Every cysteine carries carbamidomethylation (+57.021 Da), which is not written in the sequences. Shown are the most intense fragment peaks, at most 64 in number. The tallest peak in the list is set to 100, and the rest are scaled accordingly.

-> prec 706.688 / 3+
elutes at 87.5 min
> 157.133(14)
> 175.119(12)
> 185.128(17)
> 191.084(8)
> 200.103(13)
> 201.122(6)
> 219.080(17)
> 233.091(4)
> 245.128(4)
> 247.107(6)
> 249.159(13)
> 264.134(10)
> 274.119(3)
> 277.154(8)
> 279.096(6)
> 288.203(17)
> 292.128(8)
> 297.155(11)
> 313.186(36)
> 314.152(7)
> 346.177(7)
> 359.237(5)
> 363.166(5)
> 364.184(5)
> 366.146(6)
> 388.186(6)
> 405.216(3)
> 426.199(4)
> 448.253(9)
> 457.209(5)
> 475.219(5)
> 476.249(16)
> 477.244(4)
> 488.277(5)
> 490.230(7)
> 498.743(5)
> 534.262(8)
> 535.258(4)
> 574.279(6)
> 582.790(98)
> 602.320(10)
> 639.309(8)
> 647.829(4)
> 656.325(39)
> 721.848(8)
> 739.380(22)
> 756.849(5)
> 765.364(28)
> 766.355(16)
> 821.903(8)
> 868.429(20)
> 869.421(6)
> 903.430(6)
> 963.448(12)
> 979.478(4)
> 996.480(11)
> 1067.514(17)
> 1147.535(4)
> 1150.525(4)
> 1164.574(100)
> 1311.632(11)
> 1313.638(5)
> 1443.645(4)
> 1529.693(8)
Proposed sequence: LAQYISMFPAQEHNEALR (confidence 0.99)
Modifications: none | Chemical formula: C94H144N26O28S | Calculated monoisotopic mass: 2117.0364 Da | Explained intensity: 87% | Taxon: Bacillus atrophaeus | Observed mass: 2117.042 Da | Residues the ladder does not order: L1-A2
Peak annotations:
175.119	y1
288.203	y2
359.237	y3
488.277	y4
602.320	y5
739.380	y6
868.429	y7
996.480	y8
498.743	y8(2+)
1067.514	y9
534.262	y9(2+)
1164.574	y10
582.790	y10(2+)
1311.632	y11
656.325	y11(2+)
721.848	y12(2+)
1529.693	y13
765.364	y13(2+)
821.903	y14(2+)
903.430	y15(2+)
185.128	b2
313.186	b3
476.249	b4
426.199	y7-17(2+)
490.230	y8-17(2+)
1147.535	y10-17
574.279	y10-17(2+)
756.849	y13-17(2+)
963.448	b17-18(2+)
157.133	a2
448.253	a4
191.084	internal SM-28
200.103	internal AQ
201.122	internal IS
219.080	internal SM
245.128	internal FP
249.159	internal YI-28
264.134	internal QY-28
277.154	internal YI
292.128	internal QY
297.155	internal PAQ
346.177	internal YIS-18
363.166	internal AQY
364.184	internal YIS
366.146	internal SMF

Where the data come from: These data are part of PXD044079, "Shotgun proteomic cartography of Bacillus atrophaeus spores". The sample is from Bacillus atrophaeus ATCC 9372. The proteins were cleaved with trypsin. Spectrometer: Q Exactive HF.